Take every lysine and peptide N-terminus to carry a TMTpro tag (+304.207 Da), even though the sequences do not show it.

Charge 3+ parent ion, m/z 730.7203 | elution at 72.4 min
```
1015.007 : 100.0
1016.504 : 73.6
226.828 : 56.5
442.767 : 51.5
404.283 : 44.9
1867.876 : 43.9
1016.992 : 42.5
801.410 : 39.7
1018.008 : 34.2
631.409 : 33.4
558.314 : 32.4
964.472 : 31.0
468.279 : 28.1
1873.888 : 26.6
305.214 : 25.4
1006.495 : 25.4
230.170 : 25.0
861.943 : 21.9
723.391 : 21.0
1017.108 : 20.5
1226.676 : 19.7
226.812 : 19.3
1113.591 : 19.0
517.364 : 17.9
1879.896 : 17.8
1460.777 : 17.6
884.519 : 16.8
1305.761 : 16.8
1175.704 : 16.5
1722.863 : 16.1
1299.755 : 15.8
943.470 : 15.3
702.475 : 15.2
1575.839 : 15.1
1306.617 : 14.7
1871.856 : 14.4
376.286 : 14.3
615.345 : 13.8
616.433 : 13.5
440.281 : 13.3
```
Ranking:
* YFDAYLNDYKNR (99%)
Molecular formula: C89[13C]14H150N20[15N]4O28; Calculated mass: 2189.1402 Da; Error: -0.5 ppm; Matched intensity: 30%; From protein: Protein translocase subunit SecD (secD, Q6MKZ2); Position in protein: 137-148; Organism: Bdellovibrio bacteriovorus; Neutral mass: 2189.139 Da
Ions assigned: 442.767 (y4 2+), 801.410 (b4), 964.472 (b5), 468.279 (b1), 305.214 (intact tag), 861.943 (y11 2+), 1226.676 (y7), 1113.591 (y6), 1460.777 (y9), 884.519 (y4), 1722.863 (y11), 1306.617 (b8), 615.345 (b2), 440.281 (a1)

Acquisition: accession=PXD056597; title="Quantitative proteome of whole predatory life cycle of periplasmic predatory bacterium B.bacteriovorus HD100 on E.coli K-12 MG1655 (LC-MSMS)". Sample species: Bdellovibrio bacteriovorus HD100. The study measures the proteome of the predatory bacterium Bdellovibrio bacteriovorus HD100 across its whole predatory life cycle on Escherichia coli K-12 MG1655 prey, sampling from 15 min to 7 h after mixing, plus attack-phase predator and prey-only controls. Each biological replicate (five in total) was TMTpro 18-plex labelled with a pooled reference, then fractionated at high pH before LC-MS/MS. Sample details: strain: HD100 and K-12 MG1655; material: cell pellet; genotype: wild type; medium: Ca/HEPES buffer. Digest: trypsin. The data come from Orbitrap Fusion Lumos.